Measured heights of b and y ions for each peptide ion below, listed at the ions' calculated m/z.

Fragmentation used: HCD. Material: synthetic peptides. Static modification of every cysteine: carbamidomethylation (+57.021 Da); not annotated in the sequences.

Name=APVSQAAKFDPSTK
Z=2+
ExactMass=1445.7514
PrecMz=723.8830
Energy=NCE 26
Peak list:
(147.113 3) y1,
(169.097 4) b2,
(248.160 4) y2,
(268.166 5) b3,
(335.193 1) y3,
(355.198 3) b4,
(432.245 100) y4,
(483.256 5) b5,
(547.272 3) y5,
(554.293 7) b6,
(590.304 11) y11^2+,
(625.330 5) b7,
(639.838 5) y12^2+,
(650.830 1) b13^2+,
(688.364 16) y13^2+,
(694.341 8) y6,
(753.425 5) b8,
(822.436 5) y7,
(893.473 9) y8,
(900.494 4) b9,
(964.510 11) y9,
(1015.521 89) b10,
(1092.568 4) y10,
(1179.600 11) y11,
(1199.605 1) b12,
(1278.669 4) y12
$$$$

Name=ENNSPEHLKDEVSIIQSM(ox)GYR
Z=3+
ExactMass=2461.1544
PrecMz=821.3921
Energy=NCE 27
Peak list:
(175.119 4) y1,
(244.093 12) b2,
(358.136 4) b3,
(395.204 12) y3,
(435.711 12) y7^2+,
(445.168 12) b4,
(542.239 8) y4,
(582.768 4) b10^2+,
(629.271 54) y5,
(647.289 17) b11^2+,
(696.823 33) b12^2+,
(740.339 29) b13^2+,
(757.330 100) y6,
(771.385 8) y13^2+,
(796.881 38) b14^2+,
(808.322 8) b7,
(827.927 8) y14^2+,
(853.423 25) b15^2+,
(870.414 100) y7,
(896.457 8) y15^2+,
(917.453 8) b16^2+,
(921.406 8) b8,
(983.498 25) y8,
(1009.504 25) y17^2+,
(1049.501 4) b9,
(1053.020 12) y18^2+,
(1070.530 62) y9,
(1110.042 12) y19^2+,
(1169.598 8) y10,
(1392.639 8) b12,
(1413.668 4) y12,
(1479.671 4) b13
$$$$

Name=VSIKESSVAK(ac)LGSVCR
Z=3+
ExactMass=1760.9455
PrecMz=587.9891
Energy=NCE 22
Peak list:
(175.119 2) y1,
(187.108 1) b2,
(335.150 5) y2,
(346.181 9) y6^2+,
(431.234 10) y7^2+,
(434.218 5) y3,
(451.253 3) b9^2+,
(466.753 10) y8^2+,
(521.250 15) y4,
(536.306 65) b10^2+,
(578.271 100) y5,
(592.848 27) b11^2+,
(621.359 7) b12^2+,
(644.361 2) b6,
(664.875 2) b13^2+,
(691.356 40) y6,
(731.393 3) b7,
(788.430 2) y14^2+,
(830.462 10) b8,
(831.946 1) y15^2+,
(861.461 7) y7,
(901.499 9) b9,
(932.498 4) y8,
(1071.604 14) b10
$$$$

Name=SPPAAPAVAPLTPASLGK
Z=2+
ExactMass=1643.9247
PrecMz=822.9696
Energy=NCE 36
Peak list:
(147.113 4) y1,
(185.092 55) b2,
(204.134 11) y2,
(282.145 30) b3,
(317.218 14) y3,
(353.182 53) b4,
(404.250 18) y4,
(424.219 49) b5,
(475.287 5) y5,
(572.340 100) y6,
(673.388 24) y7,
(691.377 7) b8,
(762.414 6) b9,
(883.525 71) y9,
(954.562 26) y10,
(1053.630 6) y11,
(1221.720 41) y13,
(1292.757 6) y14,
(1460.847 6) y16
$$$$

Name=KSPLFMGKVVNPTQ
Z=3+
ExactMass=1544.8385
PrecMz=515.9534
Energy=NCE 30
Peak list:
(147.076 100) y1,
(157.097 1) b3^2+,
(216.134 11) b2,
(248.124 10) y2,
(287.173 2) b5^2+,
(313.187 2) b3,
(345.177 15) y3,
(426.271 12) b4,
(445.252 5) b8^2+,
(459.220 5) y4,
(494.786 6) b9^2+,
(544.320 10) b10^2+,
(558.288 1) y5,
(573.340 18) b5,
(601.342 38) b11^2+,
(649.868 4) b12^2+,
(657.357 5) y6,
(700.392 17) b13^2+,
(704.380 8) b6,
(761.401 4) b7,
(842.473 2) y8,
(889.496 3) b8,
(988.565 2) b9,
(1087.633 3) b10,
(1201.676 2) b11
$$$$

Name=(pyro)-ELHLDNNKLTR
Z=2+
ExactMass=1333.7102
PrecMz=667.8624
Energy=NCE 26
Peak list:
(175.119 20) y1,
(276.167 18) y2,
(362.182 100) b3,
(389.251 22) y3,
(475.266 39) b4,
(487.275 8) y8^2+,
(517.346 8) y4,
(555.804 88) y9^2+,
(590.293 44) b5,
(631.389 8) y5,
(704.336 8) b6,
(745.432 44) y6,
(818.379 4) b7,
(860.458 88) y7,
(946.474 9) b8,
(973.543 56) y8,
(1059.558 6) b9,
(1160.606 9) b10
$$$$

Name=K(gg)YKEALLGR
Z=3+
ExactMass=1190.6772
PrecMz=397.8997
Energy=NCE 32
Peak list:
(136.074 2) imm. Y,
(173.116 5) y3^2+,
(175.119 13) y1,
(229.658 3) y4^2+,
(232.140 43) y2,
(345.224 100) y3,
(393.745 6) y7^2+,
(406.208 2) b2,
(458.309 31) y4,
(475.277 3) y8^2+,
(529.346 24) y5,
(534.303 1) b3,
(658.388 24) y6,
(663.346 2) b4,
(734.383 8) b5,
(786.483 16) y7,
(847.467 2) b6,
(949.547 10) y8
$$$$